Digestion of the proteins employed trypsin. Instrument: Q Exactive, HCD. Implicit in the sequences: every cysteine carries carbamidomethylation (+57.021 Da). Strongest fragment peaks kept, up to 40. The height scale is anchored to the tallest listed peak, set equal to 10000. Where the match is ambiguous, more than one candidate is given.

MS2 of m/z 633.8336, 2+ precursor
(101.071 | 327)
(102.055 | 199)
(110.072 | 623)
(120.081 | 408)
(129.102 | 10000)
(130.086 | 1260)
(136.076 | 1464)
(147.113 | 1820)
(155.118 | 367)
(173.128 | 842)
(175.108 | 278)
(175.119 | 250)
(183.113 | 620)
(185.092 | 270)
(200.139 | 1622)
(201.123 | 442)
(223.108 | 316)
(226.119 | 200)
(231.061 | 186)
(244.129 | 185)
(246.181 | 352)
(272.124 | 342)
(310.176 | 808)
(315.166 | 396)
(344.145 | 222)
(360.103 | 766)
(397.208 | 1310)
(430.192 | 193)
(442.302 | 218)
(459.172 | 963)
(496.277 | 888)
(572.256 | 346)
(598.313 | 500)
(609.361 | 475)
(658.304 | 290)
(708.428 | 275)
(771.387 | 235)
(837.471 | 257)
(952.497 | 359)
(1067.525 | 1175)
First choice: AKDDEVIVSYK
Confidence in the match: firm, 99%
Close rivals: none close
PTMs: none | Mass error: +1.8 ppm | Share of listed intensity explained: 83% | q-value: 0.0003 | Measured neutral mass: 1265.653 Da | Order not shown by the fragments: none
Assignments: 102.055 imm(E), 129.102 y1-H2O, 130.086 y1-NH3, 136.076 imm(Y), 147.113 y1, 183.113 b2-NH3, 200.139 b2, 231.061 int(DD), 244.129 int(KD), 310.176 y2, 315.166 b3, 344.145 int(DEV), 360.103 int(DDE), 397.208 y3, 430.192 b4, 459.172 int(DDEV), 496.277 y4, 598.313 y10(2+), 609.361 y5, 658.304 b6, 708.428 y6, 771.387 b7, 837.471 y7, 952.497 y8, 1067.525 y9